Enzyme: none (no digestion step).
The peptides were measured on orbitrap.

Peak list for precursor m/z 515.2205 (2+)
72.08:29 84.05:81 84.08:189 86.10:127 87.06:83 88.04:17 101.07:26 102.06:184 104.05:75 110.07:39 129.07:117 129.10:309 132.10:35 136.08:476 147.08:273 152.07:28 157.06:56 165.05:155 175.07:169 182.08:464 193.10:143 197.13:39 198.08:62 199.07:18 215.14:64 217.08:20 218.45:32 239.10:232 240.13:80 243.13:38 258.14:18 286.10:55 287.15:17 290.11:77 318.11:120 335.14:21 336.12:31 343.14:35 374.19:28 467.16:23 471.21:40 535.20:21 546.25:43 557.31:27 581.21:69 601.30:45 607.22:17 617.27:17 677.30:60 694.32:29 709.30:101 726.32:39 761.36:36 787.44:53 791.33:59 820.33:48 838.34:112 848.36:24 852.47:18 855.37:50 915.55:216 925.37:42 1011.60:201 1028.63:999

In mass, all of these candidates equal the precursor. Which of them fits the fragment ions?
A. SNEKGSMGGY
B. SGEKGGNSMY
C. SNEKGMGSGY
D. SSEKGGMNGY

The answer is D. Matched b and y ions by option: 4 for A, 2 for B, 4 for C and 9 for D.

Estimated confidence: 0.99
Interpreted peaks: 182.08 (y1), 239.10 (y2), 726.32 (y7), 855.37 (y8), 175.07 (b2), 546.25 (b6), 677.30 (b7), 791.33 (b8), 848.36 (b9), 335.14 (y3-H2O), 336.12 (y3-NH3), 467.16 (y4-NH3), 581.21 (y6-NH3), 709.30 (y7-NH3), 838.34 (y8-NH3), 925.37 (y9-NH3), 157.06 (b2-H2O), 286.10 (b3-H2O), 147.08 (a2), 374.19 (internal KGGM), 84.05 (immonium E-H2O), 84.08 (immonium K-NH3), 87.06 (immonium N), 102.06 (immonium E), 104.05 (immonium M), 136.08 (immonium Y)